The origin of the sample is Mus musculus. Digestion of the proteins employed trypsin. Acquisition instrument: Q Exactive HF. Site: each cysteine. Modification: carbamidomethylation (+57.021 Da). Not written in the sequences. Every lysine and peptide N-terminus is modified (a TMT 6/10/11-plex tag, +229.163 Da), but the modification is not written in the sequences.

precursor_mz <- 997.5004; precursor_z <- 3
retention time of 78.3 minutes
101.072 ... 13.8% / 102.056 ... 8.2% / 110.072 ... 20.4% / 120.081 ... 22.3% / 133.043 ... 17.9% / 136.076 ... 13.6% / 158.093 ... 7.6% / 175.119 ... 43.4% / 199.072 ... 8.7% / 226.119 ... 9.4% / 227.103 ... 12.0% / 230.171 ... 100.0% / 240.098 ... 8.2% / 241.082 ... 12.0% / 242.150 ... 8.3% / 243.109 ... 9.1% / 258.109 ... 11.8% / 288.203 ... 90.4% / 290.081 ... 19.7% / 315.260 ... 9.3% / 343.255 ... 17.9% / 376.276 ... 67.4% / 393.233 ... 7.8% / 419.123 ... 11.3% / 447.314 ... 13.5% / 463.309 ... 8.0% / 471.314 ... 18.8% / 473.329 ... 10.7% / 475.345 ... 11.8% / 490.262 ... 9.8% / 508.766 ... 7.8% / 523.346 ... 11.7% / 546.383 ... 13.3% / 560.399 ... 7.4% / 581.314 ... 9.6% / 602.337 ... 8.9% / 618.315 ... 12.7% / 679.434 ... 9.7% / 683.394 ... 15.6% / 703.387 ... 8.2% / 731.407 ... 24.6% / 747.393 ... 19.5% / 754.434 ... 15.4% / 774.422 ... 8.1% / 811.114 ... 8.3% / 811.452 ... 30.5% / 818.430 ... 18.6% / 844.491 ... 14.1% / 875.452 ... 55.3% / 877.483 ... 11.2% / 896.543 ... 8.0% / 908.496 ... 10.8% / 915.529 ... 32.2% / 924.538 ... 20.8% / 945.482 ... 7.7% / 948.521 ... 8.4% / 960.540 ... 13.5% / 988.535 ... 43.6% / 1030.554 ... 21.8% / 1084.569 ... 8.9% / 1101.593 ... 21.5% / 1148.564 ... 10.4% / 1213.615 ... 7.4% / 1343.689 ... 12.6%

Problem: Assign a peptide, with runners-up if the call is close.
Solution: LQM(+15.99)EAGLCEEQLNQADALLQSDIR
Chance of being right: 99%

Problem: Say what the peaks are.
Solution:
101.072 immonium Q
102.056 immonium E
133.043 immonium C(cam)
158.093 y(1)-NH3
175.119 y(1)
230.171 whole tag
240.098 internal EQ-H2O
242.150 internal QL
243.109 internal NQ
258.109 internal EQ
288.203 y(2)
290.081 internal CE
315.260 a(1)
343.255 b(1)
419.123 internal CEE
471.314 b(2)
490.262 y(4)
683.394 b(4)-CH4SO
731.407 y(6)
747.393 b(4)
754.434 b(5)-CH4SO
811.452 b(6)-CH4SO
818.430 b(5)
844.491 y(7)
875.452 b(6)
915.529 y(8)
924.538 b(7)-CH4SO
960.540 a(7)
988.535 b(7)
1030.554 y(9)
1084.569 y(10)-NH3
1101.593 y(10)
1148.564 b(8)
1213.615 b(9)-CH4SO
1343.689 y(12)